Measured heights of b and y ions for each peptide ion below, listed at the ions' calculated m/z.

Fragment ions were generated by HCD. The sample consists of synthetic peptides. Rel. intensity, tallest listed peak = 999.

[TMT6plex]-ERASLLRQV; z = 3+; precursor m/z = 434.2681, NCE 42
118.086	240	y1
246.145	107	y2
258.161	733	b2++
293.679	213	b3++
337.195	746	b4++
358.227	533	y6++
359.213	719	b1
393.737	999	b5++
402.246	373	y3
450.279	773	b6++
471.796	80	y8++
515.330	733	y4
528.330	306	b7++
586.351	40	b3
628.414	226	y5
673.383	107	b4
715.446	360	y6
786.483	453	y7
899.551	93	b6

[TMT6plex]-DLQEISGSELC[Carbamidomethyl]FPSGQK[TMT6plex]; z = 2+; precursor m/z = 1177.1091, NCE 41
345.197	999	b1
376.276	360	y1
458.281	430	b2
504.334	110	y2
561.356	220	y3
586.340	589	b3
648.388	90	y4
715.382	779	b4
745.441	529	y5
828.466	210	b5
892.509	110	y6
915.498	100	b6
972.520	50	b7
1052.540	40	y7
1059.552	60	b8
1188.595	60	b9

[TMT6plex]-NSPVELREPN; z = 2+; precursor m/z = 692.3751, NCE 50
133.061	240	y1
230.114	629	y2
344.213	809	b1
359.156	20	y3
431.245	999	b2
513.301	50	b7++
515.257	40	y4
528.298	80	b3
627.366	360	b4
628.341	150	y5
756.409	340	b5
869.493	60	b6
953.505	30	y8

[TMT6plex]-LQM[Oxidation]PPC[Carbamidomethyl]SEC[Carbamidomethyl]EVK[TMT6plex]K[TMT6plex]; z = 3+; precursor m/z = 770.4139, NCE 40
343.254	589	b1
367.270	60	y2++
376.276	340	y1
416.805	110	y3++
471.313	999	b2
481.326	50	y4++
561.341	170	y5++
618.348	210	b3
625.863	40	y6++
669.379	110	y7++
733.534	220	y2
797.920	430	y9++
832.602	110	y3
846.447	799	y10++
961.645	60	y4
1121.675	110	y5
1188.559	10	b8
1250.718	50	y6
1337.750	100	y7
1497.781	50	y8
1594.833	120	y9
1691.886	60	y10
1933.959	20	b12

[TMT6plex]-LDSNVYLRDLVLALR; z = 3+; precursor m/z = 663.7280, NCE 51
175.119	999	y1
288.203	90	y2
343.254	180	b1
359.240	90	y3
458.281	430	b2
472.324	90	y4
545.313	230	b3
571.393	60	y5
595.840	30	b8++
653.354	230	b9++
659.356	539	b4
684.477	160	y6
709.896	40	b10++
758.425	170	b5
759.430	80	b11++
799.504	70	y7
921.488	60	b6
1034.572	20	b7

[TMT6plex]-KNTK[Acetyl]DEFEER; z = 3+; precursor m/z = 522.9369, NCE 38
175.119	529	y1
304.162	390	y2
433.204	180	y3
472.308	779	b2
573.356	420	b3
580.273	420	y4
709.315	490	y5
824.342	999	y6
858.488	100	b5
994.448	140	y7

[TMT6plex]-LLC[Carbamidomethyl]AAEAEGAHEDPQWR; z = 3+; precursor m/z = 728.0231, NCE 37
175.119	100	y1
343.254	100	b1
361.198	40	y2
456.338	70	b2
484.223	180	y7++
519.741	20	y8++
548.252	50	y9++
586.310	999	y4
612.773	20	y10++
616.369	130	b3
648.292	20	y11++
676.845	30	b11++
687.406	230	b4
701.337	90	y5
741.366	30	b12++
758.443	210	b5
798.880	130	b13++
830.379	150	y6
887.486	190	b6
958.523	80	b7
967.438	80	y7
1038.475	10	y8
1087.566	50	b8
1095.497	60	y9
1144.587	60	b9
1215.624	70	b10
1224.539	20	y10
1295.576	20	y11

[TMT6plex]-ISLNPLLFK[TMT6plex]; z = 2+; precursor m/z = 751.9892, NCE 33
343.254	559	b1
376.276	410	y1
423.786	20	y5++
430.286	340	b2
480.808	10	y6++
523.344	470	y2
543.370	410	b3
636.428	280	y3
657.413	999	b4
749.512	90	y4
754.466	70	b5
846.565	949	y5
867.550	190	b6
960.608	320	y6
980.634	250	b7
1073.692	130	y7
1127.703	120	b8
1160.724	410	y8

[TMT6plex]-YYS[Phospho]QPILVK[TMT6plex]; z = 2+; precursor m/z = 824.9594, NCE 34
376.276	999	y1
393.234	669	b1
475.344	470	y2
556.297	370	b2
588.428	500	y3
701.512	60	y4
798.565	859	y5
926.624	110	y6
1174.575	30	b7
1273.643	40	b8

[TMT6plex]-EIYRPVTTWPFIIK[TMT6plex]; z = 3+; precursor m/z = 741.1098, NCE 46
359.213	719	b1
376.276	999	y1
396.234	120	b4++
444.761	20	b5++
472.297	669	b2
489.360	739	y2
494.295	40	b6++
544.819	40	b7++
595.343	140	b8++
602.444	360	y3
635.360	330	b3
688.382	120	b9++
736.909	90	b10++
749.512	140	y4
791.461	90	b4
810.443	60	b11++
846.565	250	y5
888.514	20	b5
1088.630	20	b7
1189.678	70	b8
1375.757	30	b9
1619.878	10	b11

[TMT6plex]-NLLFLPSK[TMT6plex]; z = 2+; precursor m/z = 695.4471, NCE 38
344.213	410	b1
376.276	170	y1
457.297	440	b2
463.308	60	y2
560.361	999	y3
570.381	470	b3
673.445	240	y4
717.450	440	b4
820.513	170	y5
830.534	250	b5
933.597	90	y6
1046.681	30	y7

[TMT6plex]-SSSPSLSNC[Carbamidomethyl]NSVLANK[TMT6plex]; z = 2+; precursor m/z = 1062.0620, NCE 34
317.202	340	b1
376.276	609	y1
404.234	440	b2
490.319	759	y2
491.266	869	b3
561.356	999	y3
674.440	839	y4
675.351	380	b5
773.508	250	y5
788.435	490	b6
816.932	180	y13++
860.540	220	y6
875.467	290	b7
974.583	200	y7
989.510	210	b8
1134.614	140	y8
1149.541	70	b9
1248.657	220	y9
1263.584	120	b10
1335.689	440	y10
1350.616	230	b11
1448.773	120	y11
1449.684	330	b12
1535.805	90	y12
1562.768	280	b13
1632.858	330	y13
1633.805	290	b14
1747.848	80	b15

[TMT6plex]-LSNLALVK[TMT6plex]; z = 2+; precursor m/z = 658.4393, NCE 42
343.254	639	b1
376.276	999	y1
430.286	340	b2
475.344	470	y2
544.329	619	b3
588.428	260	y3
657.413	390	b4
728.450	460	b5
772.549	60	y5
841.534	180	b6
886.592	20	y6
940.603	50	b7
973.624	60	y7